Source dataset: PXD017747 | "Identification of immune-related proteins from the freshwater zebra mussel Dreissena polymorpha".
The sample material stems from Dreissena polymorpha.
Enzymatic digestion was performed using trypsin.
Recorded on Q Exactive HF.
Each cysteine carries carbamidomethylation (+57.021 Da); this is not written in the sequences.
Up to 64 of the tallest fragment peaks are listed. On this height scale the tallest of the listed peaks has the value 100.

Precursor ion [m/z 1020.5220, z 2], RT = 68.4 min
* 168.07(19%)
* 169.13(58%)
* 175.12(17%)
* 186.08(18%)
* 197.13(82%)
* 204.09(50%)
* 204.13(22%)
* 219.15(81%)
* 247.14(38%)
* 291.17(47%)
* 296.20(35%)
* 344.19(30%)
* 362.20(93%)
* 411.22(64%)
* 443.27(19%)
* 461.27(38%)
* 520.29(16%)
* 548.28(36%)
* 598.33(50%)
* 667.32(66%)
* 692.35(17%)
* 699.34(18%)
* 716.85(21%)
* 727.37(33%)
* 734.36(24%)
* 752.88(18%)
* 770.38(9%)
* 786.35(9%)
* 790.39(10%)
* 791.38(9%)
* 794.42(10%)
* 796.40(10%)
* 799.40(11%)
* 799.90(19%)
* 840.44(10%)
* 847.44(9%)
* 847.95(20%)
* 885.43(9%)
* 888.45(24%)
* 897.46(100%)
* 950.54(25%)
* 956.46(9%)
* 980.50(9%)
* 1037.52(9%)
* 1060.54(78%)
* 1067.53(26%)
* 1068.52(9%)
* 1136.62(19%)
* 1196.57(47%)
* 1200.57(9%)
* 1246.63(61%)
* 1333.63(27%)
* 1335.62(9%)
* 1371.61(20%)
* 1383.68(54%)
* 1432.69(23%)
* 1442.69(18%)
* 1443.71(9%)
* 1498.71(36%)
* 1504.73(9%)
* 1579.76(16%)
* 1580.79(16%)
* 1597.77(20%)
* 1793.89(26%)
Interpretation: FVPVVDHWGYIEHVASGK [secure]
Modified residues: none; Theoretical neutral mass: 2039.0265 Da; Explained intensity: 70%; Bonds covered: 15 of 17; Measured neutral mass: 2039.029 Da
Fragment matches: y_16++ = 897.46, y_4+ = 362.20, VP internal = 197.13, a_2+ = 219.15, y_10+ = 1060.54, PVVD internal = 411.22, y_11+ = 1246.63, VP-CO internal = 169.13, y_12+ = 1383.68, y_6+ = 598.33, y_3+ = 291.17, b_2+ = 247.14, y_5+ = 461.27, PVVDH internal = 548.28, y_13+ = 1498.71, VPV internal = 296.20, y_7+ = 727.37, b_3+ = 344.19, y_16+ = 1793.89, PVVDHW internal = 734.36, y_16-H2O++ = 888.45, y_2+ = 204.13, y_14+ = 1597.77, y_14++ M+1 = 799.90, b_4+ = 443.27, b_12+ = 1442.69, y_12++ = 692.35, b_13+ = 1579.76, y_14++ = 799.40, y_8+ = 840.44, b_7+ = 794.42, b_13++ = 790.39, b_9+ = 1037.52, b_8+ = 980.50, b_10+ = 1200.57